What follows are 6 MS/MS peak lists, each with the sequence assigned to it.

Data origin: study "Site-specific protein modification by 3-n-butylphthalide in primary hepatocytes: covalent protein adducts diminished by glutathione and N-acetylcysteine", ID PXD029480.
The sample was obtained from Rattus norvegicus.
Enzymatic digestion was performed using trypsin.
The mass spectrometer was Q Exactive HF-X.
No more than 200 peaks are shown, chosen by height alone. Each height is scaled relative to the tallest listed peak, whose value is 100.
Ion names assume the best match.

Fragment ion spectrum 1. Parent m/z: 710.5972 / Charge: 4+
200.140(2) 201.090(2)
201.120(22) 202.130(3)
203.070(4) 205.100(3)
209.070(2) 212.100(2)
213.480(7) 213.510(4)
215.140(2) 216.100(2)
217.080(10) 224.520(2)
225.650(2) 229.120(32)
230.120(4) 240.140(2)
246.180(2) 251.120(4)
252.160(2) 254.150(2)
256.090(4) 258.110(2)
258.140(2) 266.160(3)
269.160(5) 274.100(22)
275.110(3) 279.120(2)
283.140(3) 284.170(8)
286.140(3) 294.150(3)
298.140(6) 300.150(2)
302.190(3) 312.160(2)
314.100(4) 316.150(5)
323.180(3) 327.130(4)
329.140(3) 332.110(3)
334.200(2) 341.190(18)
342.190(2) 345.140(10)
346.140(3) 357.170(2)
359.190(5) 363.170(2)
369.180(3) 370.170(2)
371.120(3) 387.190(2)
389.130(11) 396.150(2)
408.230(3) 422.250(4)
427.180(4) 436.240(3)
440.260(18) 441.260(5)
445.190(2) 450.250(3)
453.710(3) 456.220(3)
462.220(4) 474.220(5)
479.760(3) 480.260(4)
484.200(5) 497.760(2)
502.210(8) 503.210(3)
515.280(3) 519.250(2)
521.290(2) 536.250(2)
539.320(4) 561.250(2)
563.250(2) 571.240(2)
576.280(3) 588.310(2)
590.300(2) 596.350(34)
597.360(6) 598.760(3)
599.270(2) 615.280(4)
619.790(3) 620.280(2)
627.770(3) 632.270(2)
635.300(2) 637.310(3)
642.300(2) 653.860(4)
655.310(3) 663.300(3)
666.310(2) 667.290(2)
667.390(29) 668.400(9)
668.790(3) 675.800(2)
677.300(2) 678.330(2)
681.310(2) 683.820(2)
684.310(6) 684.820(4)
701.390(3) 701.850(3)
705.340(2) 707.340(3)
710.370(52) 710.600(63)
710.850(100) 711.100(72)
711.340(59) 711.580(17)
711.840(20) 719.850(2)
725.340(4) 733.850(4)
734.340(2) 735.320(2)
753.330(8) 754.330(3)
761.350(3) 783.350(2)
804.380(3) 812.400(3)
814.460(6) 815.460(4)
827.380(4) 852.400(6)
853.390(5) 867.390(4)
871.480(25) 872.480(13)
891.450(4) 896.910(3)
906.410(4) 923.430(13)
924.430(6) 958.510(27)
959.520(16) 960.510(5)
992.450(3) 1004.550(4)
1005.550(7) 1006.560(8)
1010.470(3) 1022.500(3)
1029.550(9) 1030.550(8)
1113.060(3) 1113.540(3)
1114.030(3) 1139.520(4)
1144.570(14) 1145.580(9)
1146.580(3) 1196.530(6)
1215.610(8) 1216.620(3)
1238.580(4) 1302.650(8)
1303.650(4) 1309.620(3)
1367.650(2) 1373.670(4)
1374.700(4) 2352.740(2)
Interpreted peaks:
- y2, 284.170
- y3, 341.190
- y4, 440.260
- y5, 539.320
- y6, 596.350
- y7, 667.390
- y7(2+), 334.200
- y8, 814.460
- y9, 871.480
- y9(2+), 436.240
- y10, 958.510
- y10(2+), 479.760
- y11, 1029.550
- y11(2+), 515.280
- y12, 1144.570
- y13, 1215.610
- y14, 1302.650
- y15, 1373.670
- y23(2+), 1113.060
- b2, 229.120
- b3, 316.150
- b4, 445.190
- b5, 502.210
- b12(2+), 620.280
- b13(2+), 684.310
- b14(2+), 733.850
- y2-H2O, 266.160
- y3-H2O, 323.180
- y4-H2O, 422.250
- y15-H2O(2+), 678.330
- b3-H2O, 298.140
- b4-H2O, 427.180
- b5-H2O, 484.200
- b13-NH3(2+), 675.800
- b14-NH3(2+), 725.340
- b16-NH3(2+), 804.380
- b18-H2O(2+), 896.910
- a2, 201.120
- a5, 474.220
- p(4+), 710.600
- internal SE, 217.080
- internal ADA, 258.110
- internal DSE-H2O, 314.100
- internal DSE, 332.110
- internal ASAD, 345.140
- internal SEGI, 387.190
- internal DSEG, 389.130
- y3 iso1, 342.190
- internal ASAD iso1, 346.140
- y4 iso1, 441.260
- y10(2+) iso1, 480.260
- b5 iso1, 503.210
- p(4+) iso1, 710.850
- p(4+) iso2, 711.100
- y8 iso1, 815.460
- y9 iso1, 872.480
- y10 iso1, 959.520
- y11 iso1, 1030.550
- y12 iso1, 1145.580
- y12 iso2, 1146.580
- y13 iso1, 1216.620
- y14 iso1, 1303.650
Putative peptide: IDSEGISQNHTGQVASADASGFAGVVGHK, probability 0.99
Mass error: +2.3 ppm | Bonds covered: 21 of 28 | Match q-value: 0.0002 | Precursor neutral mass: 2838.360 Da | Order taken from the database: I1-D2, S7-G12, H28-K29

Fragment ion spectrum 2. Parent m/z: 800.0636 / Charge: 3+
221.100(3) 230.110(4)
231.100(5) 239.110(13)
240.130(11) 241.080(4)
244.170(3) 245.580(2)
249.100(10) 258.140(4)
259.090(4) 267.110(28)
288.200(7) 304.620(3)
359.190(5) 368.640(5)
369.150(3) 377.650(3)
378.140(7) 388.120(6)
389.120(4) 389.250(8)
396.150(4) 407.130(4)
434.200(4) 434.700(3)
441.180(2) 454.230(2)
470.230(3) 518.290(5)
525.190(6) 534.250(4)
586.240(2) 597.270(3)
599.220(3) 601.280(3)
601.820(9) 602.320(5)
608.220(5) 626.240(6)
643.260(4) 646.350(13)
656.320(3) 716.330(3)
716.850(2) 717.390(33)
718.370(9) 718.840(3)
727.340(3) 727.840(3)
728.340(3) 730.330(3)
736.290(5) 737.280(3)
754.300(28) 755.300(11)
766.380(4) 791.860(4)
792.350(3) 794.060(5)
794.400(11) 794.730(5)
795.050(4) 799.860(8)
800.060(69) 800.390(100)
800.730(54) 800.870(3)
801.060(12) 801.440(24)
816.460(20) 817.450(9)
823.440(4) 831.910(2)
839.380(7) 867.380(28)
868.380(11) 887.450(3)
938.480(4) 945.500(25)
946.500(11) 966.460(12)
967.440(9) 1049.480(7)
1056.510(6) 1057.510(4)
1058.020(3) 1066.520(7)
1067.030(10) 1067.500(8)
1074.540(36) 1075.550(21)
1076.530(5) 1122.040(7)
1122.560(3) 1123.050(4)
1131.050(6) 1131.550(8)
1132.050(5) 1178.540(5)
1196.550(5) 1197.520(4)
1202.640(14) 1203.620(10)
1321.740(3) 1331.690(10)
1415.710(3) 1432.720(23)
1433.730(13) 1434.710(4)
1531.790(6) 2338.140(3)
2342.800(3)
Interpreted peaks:
- y2, 288.200
- y3, 389.250
- y4, 518.290
- y5, 646.350
- y6, 717.390
- y6(2+), 359.190
- y7, 816.460
- y8, 945.500
- y9, 1074.540
- y10, 1202.640
- y10(2+), 601.820
- y11, 1331.690
- y12, 1432.720
- y13, 1531.790
- y18(2+), 1066.520
- y19(2+), 1131.050
- b2, 267.110
- b3, 396.150
- b4, 525.190
- b5, 626.240
- b6, 754.300
- b6(2+), 377.650
- b7, 867.380
- b7(2+), 434.200
- b8, 966.460
- b9, 1067.500
- b9(2+), 534.250
- b10, 1196.550
- b12(2+), 727.340
- b13(2+), 791.860
- y9-H2O, 1056.510
- y12-NH3, 1415.710
- y19-H2O(2+), 1122.040
- y19-NH3(2+), 1122.560
- b2-H2O, 249.100
- b3-H2O, 378.140
- b5-H2O, 608.220
- b5-H2O(2+), 304.620
- b6-H2O, 736.290
- b6-NH3, 737.280
- b9-H2O, 1049.480
- b10-H2O, 1178.540
- b12-NH3(2+), 718.840
- a2, 239.110
- p-H2O(3+), 794.060
- p-NH3(3+), 794.400
- p(3+), 800.060
- internal EE-H2O, 241.080
- internal EE, 259.090
- b7(2+) iso1, 434.700
- y10(2+) iso1, 602.320
- b12(2+) iso1, 727.840
- b12(2+) iso2, 728.340
- b6 iso1, 755.300
- p-NH3(3+) iso1, 794.730
- p(3+) iso1, 800.390
- p(3+) iso2, 800.730
- p(3+) iso3, 801.060
- b7 iso1, 868.380
- y8 iso1, 946.500
- y9-H2O iso1, 1057.510
- y18(2+) iso1, 1067.030
- y9 iso1, 1075.550
- y19(2+) iso1, 1131.550
- y19(2+) iso2, 1132.050
- y12 iso1, 1433.730
Putative peptide: HEEETQLVTEKEEVAQETLR, probability 0.99
Mass error: +1.3 ppm | Bonds covered: 18 of 19 | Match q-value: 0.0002 | Precursor neutral mass: 2397.169 Da | Order taken from the database: L19-R20

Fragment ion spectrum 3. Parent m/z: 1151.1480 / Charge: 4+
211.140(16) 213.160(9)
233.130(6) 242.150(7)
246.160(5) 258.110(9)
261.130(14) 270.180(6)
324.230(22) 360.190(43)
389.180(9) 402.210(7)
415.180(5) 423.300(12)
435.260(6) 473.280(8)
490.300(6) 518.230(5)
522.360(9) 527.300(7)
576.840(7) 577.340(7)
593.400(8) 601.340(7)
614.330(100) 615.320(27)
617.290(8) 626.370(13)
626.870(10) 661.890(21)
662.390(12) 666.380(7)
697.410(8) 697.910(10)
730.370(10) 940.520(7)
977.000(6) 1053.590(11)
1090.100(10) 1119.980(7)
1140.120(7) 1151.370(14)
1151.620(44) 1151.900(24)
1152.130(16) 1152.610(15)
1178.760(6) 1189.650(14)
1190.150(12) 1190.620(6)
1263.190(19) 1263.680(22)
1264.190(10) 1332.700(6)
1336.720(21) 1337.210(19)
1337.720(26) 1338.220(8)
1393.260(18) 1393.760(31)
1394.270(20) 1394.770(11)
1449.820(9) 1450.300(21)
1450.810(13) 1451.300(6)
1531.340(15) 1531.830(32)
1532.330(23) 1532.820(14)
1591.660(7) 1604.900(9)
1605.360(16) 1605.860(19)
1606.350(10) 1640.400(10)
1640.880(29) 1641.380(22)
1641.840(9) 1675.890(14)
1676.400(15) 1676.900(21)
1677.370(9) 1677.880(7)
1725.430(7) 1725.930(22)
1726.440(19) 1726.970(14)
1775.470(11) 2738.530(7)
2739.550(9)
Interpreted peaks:
- y2, 246.160
- y6, 614.330
- y21(2+), 1189.650
- y22(2+), 1263.190
- y23(2+), 1336.720
- y24(2+), 1393.260
- y25(2+), 1449.820
- y26(2+), 1531.340
- y27(2+), 1604.900
- y28(2+), 1640.400
- y29(2+), 1675.890
- y30(2+), 1725.430
- b2, 213.160
- b3, 360.190
- b4, 473.280
- b5, 601.340
- b6, 730.370
- b8, 940.520
- b9, 1053.590
- b6-CH4SO, 666.380
- internal LQ, 242.150
- internal QE, 258.110
- internal VVA, 270.180
- internal PLL, 324.230
- internal M[Oxidation]LQE, 518.230
- internal PLLVVA, 593.400
- y21(2+) iso1, 1190.150
- y23(2+) iso1, 1337.210
- y23(2+) iso2, 1337.720
- y23(2+) iso3, 1338.220
- y24(2+) iso1, 1393.760
- y24(2+) iso2, 1394.270
- y24(2+) iso3, 1394.770
- y26(2+) iso1, 1531.830
- y26(2+) iso2, 1532.330
- y26(2+) iso3, 1532.820
- y29(2+) iso1, 1676.400
- y29(2+) iso2, 1676.900
- y30(2+) iso1, 1725.930
- y30(2+) iso2, 1726.440
Putative peptide: VLM[Oxidation]LQEPLLVVAAFYILFFTVIIYVRLDFSITKDPAAEAR, probability 0.90
Mass error: +4.5 ppm | Bonds covered: 19 of 39 | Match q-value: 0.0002 | Precursor neutral mass: 4600.563 Da | Order taken from the database: V1-L2, P7-L8, T20-D34, P35-E38, A39-R40

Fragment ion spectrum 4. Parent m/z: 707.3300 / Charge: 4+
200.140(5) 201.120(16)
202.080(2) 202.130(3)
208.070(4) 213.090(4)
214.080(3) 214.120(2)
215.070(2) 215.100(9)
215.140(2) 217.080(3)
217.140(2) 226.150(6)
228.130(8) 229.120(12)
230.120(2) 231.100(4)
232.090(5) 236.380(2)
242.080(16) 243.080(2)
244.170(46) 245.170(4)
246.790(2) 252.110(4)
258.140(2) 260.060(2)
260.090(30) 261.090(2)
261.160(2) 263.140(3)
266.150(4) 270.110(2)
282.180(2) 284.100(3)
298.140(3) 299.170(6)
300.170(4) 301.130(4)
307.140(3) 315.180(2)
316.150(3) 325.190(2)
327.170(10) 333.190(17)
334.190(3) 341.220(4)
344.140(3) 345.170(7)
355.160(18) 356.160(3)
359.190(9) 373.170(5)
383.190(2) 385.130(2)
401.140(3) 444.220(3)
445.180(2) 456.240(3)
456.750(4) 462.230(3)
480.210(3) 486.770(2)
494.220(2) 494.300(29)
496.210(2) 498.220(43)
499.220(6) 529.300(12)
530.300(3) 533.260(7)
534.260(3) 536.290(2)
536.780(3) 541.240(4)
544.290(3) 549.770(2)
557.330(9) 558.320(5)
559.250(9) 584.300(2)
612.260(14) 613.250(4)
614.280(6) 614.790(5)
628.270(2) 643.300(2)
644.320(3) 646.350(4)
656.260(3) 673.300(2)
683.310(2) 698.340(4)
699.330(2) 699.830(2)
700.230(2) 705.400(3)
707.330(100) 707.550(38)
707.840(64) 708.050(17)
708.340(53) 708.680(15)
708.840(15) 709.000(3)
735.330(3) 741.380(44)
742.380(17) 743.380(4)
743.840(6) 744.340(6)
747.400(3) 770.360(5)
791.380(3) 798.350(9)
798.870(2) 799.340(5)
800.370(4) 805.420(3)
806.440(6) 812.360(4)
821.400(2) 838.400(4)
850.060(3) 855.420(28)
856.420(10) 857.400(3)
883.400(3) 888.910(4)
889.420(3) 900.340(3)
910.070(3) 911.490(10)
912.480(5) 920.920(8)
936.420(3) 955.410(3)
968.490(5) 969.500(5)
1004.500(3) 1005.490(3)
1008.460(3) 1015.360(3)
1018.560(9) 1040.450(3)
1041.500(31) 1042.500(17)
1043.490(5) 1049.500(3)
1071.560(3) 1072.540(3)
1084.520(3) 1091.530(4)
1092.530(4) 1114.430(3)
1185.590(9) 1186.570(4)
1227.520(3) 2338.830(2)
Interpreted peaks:
- y2, 333.190
- y3, 462.230
- y4, 533.260
- y5, 646.350
- y6, 747.400
- y9, 1004.500
- y10, 1091.530
- y11(2+), 614.790
- y12(2+), 643.300
- y14(2+), 743.840
- b2, 215.100
- b3, 316.150
- b10, 1114.430
- b11, 1227.520
- b20(2+), 1040.450
- y2-H2O, 315.180
- y3-H2O, 444.220
- y14-NH3(2+), 735.330
- y15-H2O(2+), 791.380
- b3-H2O, 298.140
- p(4+), 707.330
- y2 iso1, 334.190
- y4 iso1, 534.260
- y14(2+) iso1, 744.340
- y10 iso1, 1092.530
Putative peptide: VDTVNHM[Oxidation]ADDLINSGHSDAATIAEWK, probability 0.90
Mass error: -0.6 ppm | Bonds covered: 14 of 25 | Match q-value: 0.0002 | Precursor neutral mass: 2825.291 Da | Order taken from the database: V1-D2, V4-D10, N13-S14, D18-A20, W25-K26

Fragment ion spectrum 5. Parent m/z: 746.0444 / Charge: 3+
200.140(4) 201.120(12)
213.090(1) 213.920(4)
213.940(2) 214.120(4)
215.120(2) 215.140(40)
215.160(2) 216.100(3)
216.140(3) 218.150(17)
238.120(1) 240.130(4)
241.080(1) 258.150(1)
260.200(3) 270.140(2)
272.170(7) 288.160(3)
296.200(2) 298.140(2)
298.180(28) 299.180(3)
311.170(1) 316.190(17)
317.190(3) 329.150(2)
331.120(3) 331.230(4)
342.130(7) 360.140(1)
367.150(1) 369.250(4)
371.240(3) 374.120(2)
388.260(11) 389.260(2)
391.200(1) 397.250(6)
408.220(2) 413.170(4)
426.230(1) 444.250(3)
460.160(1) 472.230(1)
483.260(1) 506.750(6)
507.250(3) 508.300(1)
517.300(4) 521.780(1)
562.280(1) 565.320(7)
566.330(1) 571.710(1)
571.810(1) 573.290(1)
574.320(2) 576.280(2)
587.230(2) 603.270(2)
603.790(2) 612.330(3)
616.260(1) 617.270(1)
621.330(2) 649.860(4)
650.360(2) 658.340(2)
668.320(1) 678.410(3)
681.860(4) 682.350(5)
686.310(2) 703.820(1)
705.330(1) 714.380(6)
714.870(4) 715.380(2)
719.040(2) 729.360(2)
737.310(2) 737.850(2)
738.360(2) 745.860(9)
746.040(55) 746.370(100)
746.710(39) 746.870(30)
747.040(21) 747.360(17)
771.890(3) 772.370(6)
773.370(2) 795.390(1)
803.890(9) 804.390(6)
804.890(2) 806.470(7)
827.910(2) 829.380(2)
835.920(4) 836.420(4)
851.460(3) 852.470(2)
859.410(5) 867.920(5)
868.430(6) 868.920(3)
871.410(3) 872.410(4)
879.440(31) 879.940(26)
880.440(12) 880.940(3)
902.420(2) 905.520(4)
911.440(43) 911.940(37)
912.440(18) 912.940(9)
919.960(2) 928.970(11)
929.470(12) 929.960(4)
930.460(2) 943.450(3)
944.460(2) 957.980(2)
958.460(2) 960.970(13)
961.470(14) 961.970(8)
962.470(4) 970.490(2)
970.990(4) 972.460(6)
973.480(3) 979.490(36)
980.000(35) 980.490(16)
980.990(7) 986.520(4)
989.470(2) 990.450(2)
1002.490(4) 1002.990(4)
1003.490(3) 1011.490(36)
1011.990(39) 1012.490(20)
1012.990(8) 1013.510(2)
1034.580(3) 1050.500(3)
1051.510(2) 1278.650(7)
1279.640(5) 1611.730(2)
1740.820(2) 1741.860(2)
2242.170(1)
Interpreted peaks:
- y2, 218.150
- y3, 331.230
- y4, 388.260
- y5, 517.300
- y10, 1050.500
- y13(2+), 681.860
- y15(2+), 803.890
- y16(2+), 867.920
- y17(2+), 911.440
- y18(2+), 960.970
- y19(2+), 1011.490
- b2, 215.140
- b3, 316.190
- y2-H2O, 200.140
- y2-NH3, 201.120
- y10-CH4SO, 986.520
- y13-CH4SO(2+), 649.860
- y14-NH3(2+), 737.850
- y15-CH4SO(2+), 771.890
- y15-NH3(2+), 795.390
- y16-CH4SO(2+), 835.920
- y16-NH3(2+), 859.410
- y17-CH4SO(2+), 879.440
- y17-H2O(2+), 902.420
- y18-CH4SO(2+), 928.970
- y19-CH4SO(2+), 979.490
- y19-H2O(2+), 1002.490
- b3-H2O, 298.180
- b4-H2O, 397.250
- b6-H2O, 612.330
- p(3+), 746.040
- internal SQ, 216.100
- b3-H2O iso1, 299.180
- b3 iso1, 317.190
- y4 iso1, 389.260
- y13-CH4SO(2+) iso1, 650.360
- p(3+) iso1, 746.370
- p(3+) iso2, 746.710
- p(3+) iso3, 747.040
- y15(2+) iso1, 804.390
- y15(2+) iso2, 804.890
- y16-CH4SO(2+) iso1, 836.420
- y17-CH4SO(2+) iso1, 879.940
- y17-CH4SO(2+) iso2, 880.440
- y17-CH4SO(2+) iso3, 880.940
- y17(2+) iso1, 911.940
- y17(2+) iso2, 912.440
- y17(2+) iso3, 912.940
- y18-CH4SO(2+) iso1, 929.470
- y18(2+) iso1, 961.470
- y18(2+) iso2, 961.970
- y18(2+) iso3, 962.470
- y19-CH4SO(2+) iso1, 980.000
- y19-H2O(2+) iso1, 1002.990
- y19-H2O(2+) iso2, 1003.490
- y19(2+) iso1, 1011.990
- y19(2+) iso2, 1012.490
- y19(2+) iso3, 1012.990
- y10 iso1, 1051.510
Putative peptide: TITVSQDEGVRPSTTM[Oxidation]EGLAK, probability 0.99
Mass error: +2.7 ppm | Bonds covered: 11 of 20 | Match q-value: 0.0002 | Precursor neutral mass: 2235.111 Da | Order taken from the database: T1-I2, D7-E8, G9-R11, P12-M16, A20-K21

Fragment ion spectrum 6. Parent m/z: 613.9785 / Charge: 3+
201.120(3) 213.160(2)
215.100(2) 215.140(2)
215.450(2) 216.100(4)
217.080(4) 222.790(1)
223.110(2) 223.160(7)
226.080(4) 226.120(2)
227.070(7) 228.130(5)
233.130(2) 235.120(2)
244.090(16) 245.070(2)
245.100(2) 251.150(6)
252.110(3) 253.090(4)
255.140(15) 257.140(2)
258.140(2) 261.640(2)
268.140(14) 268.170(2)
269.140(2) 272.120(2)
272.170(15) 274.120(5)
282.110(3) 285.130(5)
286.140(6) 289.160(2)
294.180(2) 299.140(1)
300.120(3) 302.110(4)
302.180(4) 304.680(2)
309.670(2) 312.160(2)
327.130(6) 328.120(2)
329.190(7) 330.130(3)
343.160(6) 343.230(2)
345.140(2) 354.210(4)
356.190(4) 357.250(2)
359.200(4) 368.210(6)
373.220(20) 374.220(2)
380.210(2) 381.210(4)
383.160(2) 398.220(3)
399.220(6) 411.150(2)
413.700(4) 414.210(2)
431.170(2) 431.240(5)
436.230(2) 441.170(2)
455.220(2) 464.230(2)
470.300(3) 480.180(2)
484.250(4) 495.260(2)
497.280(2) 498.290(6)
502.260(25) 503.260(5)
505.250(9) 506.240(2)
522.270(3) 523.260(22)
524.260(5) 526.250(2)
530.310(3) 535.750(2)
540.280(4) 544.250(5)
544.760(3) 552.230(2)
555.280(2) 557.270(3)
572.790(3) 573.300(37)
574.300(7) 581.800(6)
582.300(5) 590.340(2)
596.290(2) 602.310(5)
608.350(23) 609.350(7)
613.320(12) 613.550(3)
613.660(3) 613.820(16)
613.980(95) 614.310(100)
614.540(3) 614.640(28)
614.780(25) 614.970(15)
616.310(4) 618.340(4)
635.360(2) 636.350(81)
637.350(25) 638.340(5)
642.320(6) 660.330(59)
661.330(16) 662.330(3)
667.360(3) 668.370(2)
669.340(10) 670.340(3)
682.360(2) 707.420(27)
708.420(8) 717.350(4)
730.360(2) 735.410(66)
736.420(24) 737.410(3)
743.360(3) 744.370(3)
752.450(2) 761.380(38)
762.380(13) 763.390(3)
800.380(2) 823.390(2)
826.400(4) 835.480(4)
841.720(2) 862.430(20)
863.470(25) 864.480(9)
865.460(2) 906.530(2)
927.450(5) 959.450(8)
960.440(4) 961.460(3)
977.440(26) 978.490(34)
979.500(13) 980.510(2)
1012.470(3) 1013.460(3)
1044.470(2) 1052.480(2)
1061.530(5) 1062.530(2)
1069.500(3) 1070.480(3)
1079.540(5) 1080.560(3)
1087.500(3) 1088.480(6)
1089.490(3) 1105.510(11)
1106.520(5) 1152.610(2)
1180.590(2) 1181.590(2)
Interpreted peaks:
- y2, 272.170
- y3, 373.220
- y4, 502.260
- y5, 573.300
- y6, 660.330
- y7, 761.380
- y8, 862.430
- y9, 977.440
- y10, 1105.510
- b2, 268.140
- b4, 436.230
- b5, 523.260
- b6, 636.350
- b7, 735.410
- b7(2+), 368.210
- b8, 863.470
- b9, 978.490
- b10, 1079.540
- b10(2+), 540.280
- b11, 1180.590
- y2-NH3, 255.140
- y3-NH3, 356.190
- y4-H2O, 484.250
- y5-H2O, 555.280
- y6-H2O, 642.320
- y7-H2O, 743.360
- y9-H2O, 959.450
- y9-NH3, 960.440
- y10-H2O, 1087.500
- y10-NH3, 1088.480
- y10-H2O(2+), 544.250
- b5-H2O, 505.250
- b5-NH3, 506.240
- b6-H2O, 618.340
- b6-H2O(2+), 309.670
- b7-H2O(2+), 359.200
- b9-NH3, 961.460
- b10-H2O, 1061.530
- b11-H2O(2+), 581.800
- a6, 608.350
- a7, 707.420
- a8, 835.480
- p(3+), 613.980
- internal LV, 213.160
- internal DT, 217.080
- internal QD, 244.090
- internal QDT-H2O, 327.130
- internal VQD, 343.160
- internal QDT, 345.140
- y3 iso1, 374.220
- y4 iso1, 503.260
- b5 iso1, 524.260
- y5 iso1, 574.300
- b11-H2O(2+) iso1, 582.300
- a6 iso1, 609.350
- p(3+) iso1, 614.310
- p(3+) iso2, 614.640
- p(3+) iso3, 614.970
- b6 iso1, 637.350
- y6 iso1, 661.330
- y6 iso2, 662.330
- a7 iso1, 708.420
- b7 iso1, 736.420
- y7-H2O iso1, 744.370
- y7 iso1, 762.380
- y7 iso2, 763.390
- b8 iso1, 864.480
- b9 iso1, 979.500
- b9 iso2, 980.510
- b10-H2O iso1, 1062.530
- y10-NH3 iso1, 1089.490
- y10 iso1, 1106.520
- b11 iso1, 1181.590
Putative peptide: [Gln->pyro-Glu]-QRPASLVQDTTSAETPR, probability 0.99
Mass error: +0.8 ppm | Bonds covered: 13 of 16 | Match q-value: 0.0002 | Precursor neutral mass: 1838.914 Da | Order taken from the database: Q1-R2, P3-A4, P16-R17